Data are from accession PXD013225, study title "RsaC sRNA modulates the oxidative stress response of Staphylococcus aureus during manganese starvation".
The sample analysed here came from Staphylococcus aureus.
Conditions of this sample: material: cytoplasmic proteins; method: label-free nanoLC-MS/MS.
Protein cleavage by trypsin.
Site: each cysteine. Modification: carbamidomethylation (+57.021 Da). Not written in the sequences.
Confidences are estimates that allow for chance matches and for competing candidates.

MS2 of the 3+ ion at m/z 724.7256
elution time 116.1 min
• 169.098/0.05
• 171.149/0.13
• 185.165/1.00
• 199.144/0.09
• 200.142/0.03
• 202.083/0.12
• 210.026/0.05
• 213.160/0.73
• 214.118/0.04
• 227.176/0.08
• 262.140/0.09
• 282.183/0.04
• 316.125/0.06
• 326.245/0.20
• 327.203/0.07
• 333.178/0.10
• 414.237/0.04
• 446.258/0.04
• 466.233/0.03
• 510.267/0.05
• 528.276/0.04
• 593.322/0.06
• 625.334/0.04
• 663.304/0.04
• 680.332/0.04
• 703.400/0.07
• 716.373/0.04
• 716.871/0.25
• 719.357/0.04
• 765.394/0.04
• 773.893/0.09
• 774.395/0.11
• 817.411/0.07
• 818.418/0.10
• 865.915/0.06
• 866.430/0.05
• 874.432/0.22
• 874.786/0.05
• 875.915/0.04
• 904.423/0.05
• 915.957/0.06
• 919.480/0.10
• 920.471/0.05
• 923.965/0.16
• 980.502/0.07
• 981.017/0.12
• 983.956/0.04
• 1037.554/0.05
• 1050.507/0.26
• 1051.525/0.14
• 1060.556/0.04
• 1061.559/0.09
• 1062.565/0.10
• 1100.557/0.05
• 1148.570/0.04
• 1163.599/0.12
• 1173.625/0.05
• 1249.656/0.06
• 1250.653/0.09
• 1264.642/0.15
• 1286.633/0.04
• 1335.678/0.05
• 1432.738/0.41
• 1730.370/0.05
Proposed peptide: VILVNSNPATIMTDKEIADK (prob. 0.99)
PTMs: none
Calculated monoisotopic mass: 2171.1508 Da
Error: +1.9 ppm
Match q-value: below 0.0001
From protein: Carbamoyl phosphate synthase large chain (carB, P63739)
Order taken from the database: V1-I2, K15-E16, D19-K20
Assignments:
int PA: 169.098
a2: 185.165
int NS: 202.083
b2: 213.160
int VN: 214.118
int IL: 227.176
y2: 262.140
int NSN: 316.125
b3: 326.245
int LVN: 327.203
y3: 333.178
int LVNS: 414.237
y4: 446.258
y6: 703.400
y13(2+): 716.871
y14(2+): 773.893
y14(2+) iso1: 774.395
y15(2+): 817.411
y7: 818.418
y16-NH3(2+): 865.915
y16(2+): 874.432
y8: 919.480
y17(2+): 923.965
y18(2+): 980.502
y9: 1050.507
y10: 1163.599
y11: 1264.642
y12: 1335.678
y13: 1432.738